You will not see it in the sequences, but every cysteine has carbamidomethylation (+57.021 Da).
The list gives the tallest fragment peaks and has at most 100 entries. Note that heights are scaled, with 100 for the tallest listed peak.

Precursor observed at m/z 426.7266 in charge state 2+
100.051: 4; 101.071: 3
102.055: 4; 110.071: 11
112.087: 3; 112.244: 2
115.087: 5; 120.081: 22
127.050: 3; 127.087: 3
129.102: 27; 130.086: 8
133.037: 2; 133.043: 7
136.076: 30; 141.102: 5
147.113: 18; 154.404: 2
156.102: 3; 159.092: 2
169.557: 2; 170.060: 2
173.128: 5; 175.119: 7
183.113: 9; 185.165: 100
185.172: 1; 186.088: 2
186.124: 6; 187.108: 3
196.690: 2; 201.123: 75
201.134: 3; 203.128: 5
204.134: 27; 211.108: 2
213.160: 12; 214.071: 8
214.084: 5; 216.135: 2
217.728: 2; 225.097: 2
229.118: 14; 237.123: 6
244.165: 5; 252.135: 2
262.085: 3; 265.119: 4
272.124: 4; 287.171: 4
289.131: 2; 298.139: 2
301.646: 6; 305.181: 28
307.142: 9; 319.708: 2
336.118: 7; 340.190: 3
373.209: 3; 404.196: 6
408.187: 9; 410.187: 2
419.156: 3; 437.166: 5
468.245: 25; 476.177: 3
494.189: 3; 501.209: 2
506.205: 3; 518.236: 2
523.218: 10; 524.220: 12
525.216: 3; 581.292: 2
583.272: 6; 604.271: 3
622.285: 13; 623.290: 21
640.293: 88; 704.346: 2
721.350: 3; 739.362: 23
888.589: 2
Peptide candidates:
* LVGDYTGK: 0.99
Chemical formula: C38H61N9O13
Calculated monoisotopic mass: 851.4389 Da
Precursor mass error: -0.3 ppm
Share of listed intensity explained: 55%
Cleavages seen: 7 of 7
Labelled peaks:
- 185.165: a2
- 640.293: y6
- 136.076: immonium Y
- 305.181: y3
- 204.134: y2
- 129.102: y1-H2O
- 468.245: y4
- 739.362: y7
- 147.113: y1
- 622.285: y6-H2O
- 213.160: b2
- 130.086: y1-NH3
- 336.118: internal-GDY
- 583.272: y5
- 237.123: internal-YT-CO
- 186.124: y2-H2O
- 437.166: internal-GDYT
- 265.119: internal-YT
- 287.171: y3-H2O
- 272.124: internal-VGD
- 187.108: y2-NH3
- 721.350: y7-H2O

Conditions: organism=Xenopus laevis. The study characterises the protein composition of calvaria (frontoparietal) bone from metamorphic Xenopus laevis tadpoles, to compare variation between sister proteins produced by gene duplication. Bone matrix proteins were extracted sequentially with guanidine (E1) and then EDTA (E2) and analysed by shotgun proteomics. Sample conditions: material: calvaria bone (frontoparietal); time: stage NF60 (metamorphic tadpole). Digestion enzyme: trypsin. MS instrument: Q Exactive HF-X | fragmentation: HCD.